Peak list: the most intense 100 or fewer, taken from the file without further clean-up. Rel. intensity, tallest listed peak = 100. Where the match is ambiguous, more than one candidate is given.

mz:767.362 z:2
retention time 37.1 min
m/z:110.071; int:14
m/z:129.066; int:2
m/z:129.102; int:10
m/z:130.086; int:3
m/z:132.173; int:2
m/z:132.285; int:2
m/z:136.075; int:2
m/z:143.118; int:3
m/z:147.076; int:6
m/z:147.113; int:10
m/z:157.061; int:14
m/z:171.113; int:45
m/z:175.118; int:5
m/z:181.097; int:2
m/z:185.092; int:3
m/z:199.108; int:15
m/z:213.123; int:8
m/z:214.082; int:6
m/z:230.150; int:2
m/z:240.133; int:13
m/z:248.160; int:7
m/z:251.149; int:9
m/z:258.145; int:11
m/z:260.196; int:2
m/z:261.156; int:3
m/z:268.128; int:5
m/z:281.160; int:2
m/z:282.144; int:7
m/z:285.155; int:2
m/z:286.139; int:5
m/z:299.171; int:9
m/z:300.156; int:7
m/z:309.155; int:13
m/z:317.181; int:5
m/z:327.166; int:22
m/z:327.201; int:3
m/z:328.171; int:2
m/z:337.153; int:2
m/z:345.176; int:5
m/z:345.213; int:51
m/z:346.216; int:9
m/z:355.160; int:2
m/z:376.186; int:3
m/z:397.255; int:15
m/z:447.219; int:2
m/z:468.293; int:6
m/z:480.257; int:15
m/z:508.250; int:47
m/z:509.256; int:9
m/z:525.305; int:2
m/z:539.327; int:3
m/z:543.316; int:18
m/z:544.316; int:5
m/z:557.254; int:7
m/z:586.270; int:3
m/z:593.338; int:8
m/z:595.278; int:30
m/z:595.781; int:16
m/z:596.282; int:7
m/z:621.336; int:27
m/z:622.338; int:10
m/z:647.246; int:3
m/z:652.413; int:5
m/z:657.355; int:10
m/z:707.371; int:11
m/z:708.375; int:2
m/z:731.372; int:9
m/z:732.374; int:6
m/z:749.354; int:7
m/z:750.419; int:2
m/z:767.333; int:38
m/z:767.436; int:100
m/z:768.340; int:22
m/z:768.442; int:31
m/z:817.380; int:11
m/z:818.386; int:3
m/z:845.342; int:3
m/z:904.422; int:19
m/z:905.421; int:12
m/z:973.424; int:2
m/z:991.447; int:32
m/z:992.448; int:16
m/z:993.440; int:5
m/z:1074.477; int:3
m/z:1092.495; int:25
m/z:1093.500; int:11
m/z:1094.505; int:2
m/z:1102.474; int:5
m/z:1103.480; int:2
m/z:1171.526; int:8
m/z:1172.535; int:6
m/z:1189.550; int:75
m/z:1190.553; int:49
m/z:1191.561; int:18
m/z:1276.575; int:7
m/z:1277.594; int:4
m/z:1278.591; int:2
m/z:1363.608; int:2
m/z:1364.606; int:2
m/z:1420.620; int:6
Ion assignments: y1 (147.113), y2 (248.160), y3 (345.213), y5 (543.316), y6 (657.355), y7 (817.380), y8 (904.422), y9 (991.447), y10 (1092.495), y11 (1189.550), y11(2+) (595.278), y12 (1276.575), y13 (1363.608), y14 (1420.620), b2 (171.113), b3 (258.145), b4 (345.176), y1-18 (129.102), y1-17 (130.086), y3-18 (327.201), y5-18 (525.305), y10-18 (1074.477), y11-18 (1171.526), y11-18(2+) (586.270), b3-18 (240.133), b4-18 (327.166), a2 (143.118), a3 (230.150), a4 (317.181), internal PT-18 (181.097), internal SP (185.092), internal PT (199.108), internal SPT-18 (268.128), internal TPT-18 (282.144), internal SPT (286.139), internal TPT (300.156), internal PTSSC(+57.02)N (647.246), b4-18 M+1 (328.171), y3 M+1 (346.216), y5 M+1 (544.316), y11(2+) M+1 (595.781), y11(2+) M+2 (596.282), y7 M+1 (818.386), y8 M+1 (905.421), y9 M+1 (992.448), y10 M+1 (1093.500), y10 M+2 (1094.505), y11-18 M+1 (1172.535), y11 M+1 (1190.553), y11 M+2 (1191.561), y13 M+1 (1364.606)
Hits:
  LGSSPTSSC(+57.02)NPTPTK (prob. 99%)
Calculated mass: 1532.7141 Da
Matched intensity: 55%
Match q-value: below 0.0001
Organism: Mus musculus
Neutral mass: 1532.709 Da
Stretches of unproven order: P11-T12

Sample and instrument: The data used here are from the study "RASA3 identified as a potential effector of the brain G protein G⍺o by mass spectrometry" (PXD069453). Derived from Mus musculus. Recorded for this sample: material: whole brain lysate immunoprecipitate; treatment: anti-Gαo IP, GTPγS; dose: 100 µM nucleotide; extract: gel plug in-gel tryptic digest. Peptides were generated by digestion with trypsin. Which instrument and fragmentation? Q Exactive Plus and HCD.